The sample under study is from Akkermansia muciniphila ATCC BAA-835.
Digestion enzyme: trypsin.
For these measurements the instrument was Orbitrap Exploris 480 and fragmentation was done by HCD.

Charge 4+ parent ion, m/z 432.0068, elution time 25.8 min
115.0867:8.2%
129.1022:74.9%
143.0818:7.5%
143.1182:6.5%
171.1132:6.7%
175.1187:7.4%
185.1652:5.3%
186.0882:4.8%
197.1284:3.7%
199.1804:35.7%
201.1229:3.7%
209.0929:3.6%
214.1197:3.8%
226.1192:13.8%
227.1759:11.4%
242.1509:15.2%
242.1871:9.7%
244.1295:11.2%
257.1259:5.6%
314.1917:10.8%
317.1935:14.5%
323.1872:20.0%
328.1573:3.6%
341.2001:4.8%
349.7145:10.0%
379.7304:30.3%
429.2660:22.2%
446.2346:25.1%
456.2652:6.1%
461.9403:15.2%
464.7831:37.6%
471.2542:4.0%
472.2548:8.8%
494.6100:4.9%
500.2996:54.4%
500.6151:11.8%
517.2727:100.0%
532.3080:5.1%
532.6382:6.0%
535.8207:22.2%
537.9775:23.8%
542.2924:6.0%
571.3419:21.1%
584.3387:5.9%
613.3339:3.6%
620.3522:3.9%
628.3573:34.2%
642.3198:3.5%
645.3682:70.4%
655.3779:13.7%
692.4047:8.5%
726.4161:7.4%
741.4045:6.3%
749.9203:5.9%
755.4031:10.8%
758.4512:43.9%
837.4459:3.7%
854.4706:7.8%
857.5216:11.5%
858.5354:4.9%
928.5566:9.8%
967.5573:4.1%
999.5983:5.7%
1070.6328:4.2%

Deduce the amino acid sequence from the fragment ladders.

From precursor m/z 432.0068 and charge 4+, the neutral mass comes to 1723.998 Da.

In the y series, reading runs from the C-terminus and begins at water plus a proton (19.018):
y1 175.1187: +156.1009 = R
y3 317.1935: +142.0748 = possibly A + A
y4 446.2346: +129.0411 = E
y5 517.2727: +71.0381 = A
y6 645.3682: +128.0955 = K
y7 758.4512: +113.0830 = L/I
y8 857.5216: +99.0704 = V
y9 928.5566: +71.0350 = A
y10 999.5983: +71.0417 = A
y11 1070.6328: +71.0345 = A
Beyond the last y ion, up to the whole peptide (MH+): 654.37 = residues left unassigned

b series, read from the N-terminus, starting from a proton (1.007):
b2 227.1759: +226.1686 = possibly L/I + L/I
b? 584.3387: +357.1628 = residues left unassigned
b? 655.3779: +71.0392 = A
b? 726.4161: +71.0382 = A
b? 967.5573: +241.1412 = a gap, perhaps L/I + Q

Together the steps give <226.1686><357.1628>AAAAVLKAE<142.0748>R, with each open stretch written as its mass. Any L could be I.

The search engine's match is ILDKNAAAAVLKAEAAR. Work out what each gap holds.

IL accounts for the 226.1686 gap (calc. 226.168).
DKN accounts for the 357.1628 gap (calc. 357.165).
AA accounts for the 142.0748 gap (calc. 142.074).
Calculated mass 1723.994 Da; observed 1723.998 Da.

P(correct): 0.99
Identified fragments: 115.0867: internal AA-CO; 143.0818: internal AA; 143.1182: internal AV-CO; 171.1132: internal AV; 175.1187: y1; 186.0882: internal NA; 199.1804: a2; 214.1197: internal AAA; 227.1759: b2; 242.1509: internal AAV; 242.1871: internal LK; 244.1295: internal DK; 257.1259: internal NAA; 317.1935: y3; 323.1872: y6++; 379.7304: y7++; 429.2660: y8++; 446.2346: y4; 456.2652: y9-NH3++; 461.9403: y14+++; 464.7831: y9++; 471.2542: internal LDKN; 500.2996: y10++; 517.2727: y5; 532.3080: b11-NH3++; 535.8207: y11++; 537.9775: y16+++; 571.3419: y12++; 584.3387: b5; 628.3573: y13++; 645.3682: y6; 655.3779: b6; 692.4047: y14++; 726.4161: b7; 741.4045: y15-NH3++; 749.9203: y15++; 758.4512: y7; 857.5216: y8; 928.5566: y9; 967.5573: b10; 999.5983: y10; 1070.6328: y11